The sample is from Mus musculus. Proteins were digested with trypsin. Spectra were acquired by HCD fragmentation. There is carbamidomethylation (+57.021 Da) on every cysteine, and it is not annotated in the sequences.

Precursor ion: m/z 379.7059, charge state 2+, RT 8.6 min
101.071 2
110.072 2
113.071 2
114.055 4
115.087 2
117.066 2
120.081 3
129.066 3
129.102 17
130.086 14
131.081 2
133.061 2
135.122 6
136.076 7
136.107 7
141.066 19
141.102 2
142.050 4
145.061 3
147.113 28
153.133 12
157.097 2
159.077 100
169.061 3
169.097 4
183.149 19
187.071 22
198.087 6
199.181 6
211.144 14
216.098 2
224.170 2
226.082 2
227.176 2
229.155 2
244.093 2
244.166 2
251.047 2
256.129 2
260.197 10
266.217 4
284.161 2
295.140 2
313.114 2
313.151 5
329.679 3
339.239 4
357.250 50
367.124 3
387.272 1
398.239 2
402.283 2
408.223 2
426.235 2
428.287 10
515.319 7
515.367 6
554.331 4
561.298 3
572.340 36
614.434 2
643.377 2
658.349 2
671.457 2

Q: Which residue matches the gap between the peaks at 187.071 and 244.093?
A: Observed 57.022, residue mass 57.021, matched to glycine (G).

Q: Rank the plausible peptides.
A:
1. DAGSAPLK, 0.99

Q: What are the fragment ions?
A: 159.077 [a2]; 357.250 [y3]; 572.340 [y6]; 147.113 [y1]; 187.071 [b2]; 183.149 [PL-CO internal]; 129.102 [y1-H2O]; 211.144 [PL internal]; 130.086 [y1-NH3]; 428.287 [y4]; 260.197 [y2]; 515.319 [y5]; 313.151 [GSAP internal]; 169.097 [AP internal]; 339.239 [y3-H2O]; 554.331 [y6-H2O]; 129.066 [AG internal]; 169.061 [b2-H2O]; 145.061 [GS internal]; 244.093 [b3]; 141.102 [AP-CO internal]; 216.098 [a3]; 226.082 [b3-H2O]; 643.377 [y7]; 256.129 [SAP internal]; 117.066 [GS-CO internal]; 313.114 [b4-H2O]; 101.071 [AG-CO internal]

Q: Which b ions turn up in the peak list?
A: b2 and b3.

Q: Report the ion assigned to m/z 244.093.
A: m/z 244.093 is due to b3, that is, the first 3 residues (DAG), charge 1+.

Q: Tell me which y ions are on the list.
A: y1, y2, y3, y4, y5, y6 and y7.